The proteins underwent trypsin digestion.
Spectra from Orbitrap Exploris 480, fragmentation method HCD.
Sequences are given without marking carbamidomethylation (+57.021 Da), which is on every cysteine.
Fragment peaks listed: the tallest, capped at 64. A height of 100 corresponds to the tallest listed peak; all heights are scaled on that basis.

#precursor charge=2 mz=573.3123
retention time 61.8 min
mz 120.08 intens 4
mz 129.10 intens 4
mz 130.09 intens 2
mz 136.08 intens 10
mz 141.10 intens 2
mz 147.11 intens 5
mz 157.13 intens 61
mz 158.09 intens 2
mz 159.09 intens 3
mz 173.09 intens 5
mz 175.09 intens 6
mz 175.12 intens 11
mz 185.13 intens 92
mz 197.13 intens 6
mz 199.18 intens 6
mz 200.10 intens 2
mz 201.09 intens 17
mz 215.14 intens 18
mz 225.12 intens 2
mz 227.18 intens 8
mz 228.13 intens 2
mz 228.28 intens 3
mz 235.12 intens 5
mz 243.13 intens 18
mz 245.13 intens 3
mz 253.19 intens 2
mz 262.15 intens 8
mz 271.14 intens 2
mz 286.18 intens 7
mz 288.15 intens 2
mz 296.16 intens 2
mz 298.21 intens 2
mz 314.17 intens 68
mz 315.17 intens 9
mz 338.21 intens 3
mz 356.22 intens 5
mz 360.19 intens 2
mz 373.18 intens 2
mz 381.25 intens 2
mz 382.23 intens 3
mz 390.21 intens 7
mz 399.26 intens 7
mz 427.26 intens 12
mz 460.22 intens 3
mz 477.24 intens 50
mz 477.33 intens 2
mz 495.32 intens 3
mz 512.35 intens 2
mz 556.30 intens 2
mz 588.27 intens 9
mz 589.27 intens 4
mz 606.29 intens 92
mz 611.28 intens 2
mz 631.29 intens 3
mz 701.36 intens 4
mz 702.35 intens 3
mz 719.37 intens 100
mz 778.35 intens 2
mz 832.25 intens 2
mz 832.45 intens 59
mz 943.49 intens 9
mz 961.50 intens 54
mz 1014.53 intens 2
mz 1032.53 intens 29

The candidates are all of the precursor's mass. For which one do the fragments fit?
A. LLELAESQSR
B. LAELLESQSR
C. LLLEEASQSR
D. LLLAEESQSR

Best fit: B
For the b and y ions, the match counts are 8 for A, 13 for B, 6 for C and 7 for D.

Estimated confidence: almost certain, 99%
What each peak is:
175.12,y1
262.15,y2
390.21,y3
477.24,y4
606.29,y5
719.37,y6
360.19,y6^2+
832.45,y7
961.50,y8
1032.53,y9
185.13,b2
314.17,b3
427.26,b4
158.09,y1-NH3
245.13,y2-NH3
373.18,y3-NH3
460.22,y4-NH3
588.27,y5-H2O
701.36,y6-H2O
702.35,y6-NH3
943.49,y8-H2O
1014.53,y9-H2O
296.16,b3-H2O
157.13,a2
286.18,a3
399.26,a4
173.09,int. AE-CO
199.18,int. LL-CO
201.09,int. AE
215.14,int. EL-CO
225.12,int. EL-H2O
227.18,int. LL
243.13,int. EL
338.21,int. ELL-H2O
356.22,int. ELL